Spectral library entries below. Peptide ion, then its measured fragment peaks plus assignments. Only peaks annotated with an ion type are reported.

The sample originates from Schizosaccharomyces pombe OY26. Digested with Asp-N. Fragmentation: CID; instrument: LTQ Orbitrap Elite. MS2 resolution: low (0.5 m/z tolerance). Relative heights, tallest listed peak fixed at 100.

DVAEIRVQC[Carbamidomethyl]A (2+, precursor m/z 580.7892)
	[187.05,27] = a2
	[215.05,22] = b2
	[250.07,40] = y2
	[415.22,34] = b4
	[473.75,42] = y8++
	[477.23,15] = y4
	[536.30,98] = b9++
	[633.40,98] = y5
	[684.42,43] = b6
	[746.45,62] = y6
	[747.45,15] = y6 isotope
	[783.45,40] = b7
	[875.44,21] = y7
	[911.50,100] = b8
	[946.46,51] = y8
P(correct): 99%

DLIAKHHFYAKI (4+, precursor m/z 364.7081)
	[201.09,17] = a2
	[229.06,5] = b2
	[389.83,2] = y6++
	[410.12,100] = y10+++
	[458.48,5] = y7++
	[494.33,2] = y4
	[558.09,9] = y9++
P(correct): 99%

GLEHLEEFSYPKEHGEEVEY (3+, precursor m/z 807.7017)
	[293.10,10] = y2-H2O
	[550.19,10] = b5
	[603.62,7] = b10++
	[608.77,6] = y10++
	[662.39,11] = y16+++ or b6-NH3
	[671.63,100] = b17+++
	[704.70,43] = b18+++
	[747.83,78] = b19+++
	[849.28,14] = b14++
	[936.41,9] = y15++
	[942.30,18] = b16++
	[955.44,10] = b8
	[1006.30,8] = b17++
	[1024.55,15] = b9-H2O
	[1025.48,7] = b9-H2O isotope
	[1042.47,20] = b9
	[1043.67,7] = b9 isotope
	[1056.25,67] = b18++
	[1061.53,15] = y17++
	[1120.74,18] = b19++
	[1187.52,15] = b10-H2O
	[1188.57,9] = b10-H2O isotope
	[1205.55,10] = b10
	[1216.55,7] = y10
P(correct): 99%

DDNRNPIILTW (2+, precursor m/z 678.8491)
	[205.20,8] = y1
	[306.12,36] = y2
	[401.21,16] = y3-H2O
	[419.29,25] = y3
	[469.79,14] = b8++
	[514.39,9] = y4-H2O
	[526.36,25] = b9++
	[532.33,11] = y4
	[554.89,10] = y9-H2O++
	[576.99,100] = b10++
	[615.34,16] = b5
	[616.49,8] = b5 isotope
	[742.49,12] = y6
	[825.43,51] = b7
	[826.42,17] = b7 isotope
	[938.54,82] = b8
	[939.50,34] = b8 isotope
	[1051.58,62] = b9
	[1052.62,28] = b9 isotope
	[1152.64,20] = b10
P(correct): 99%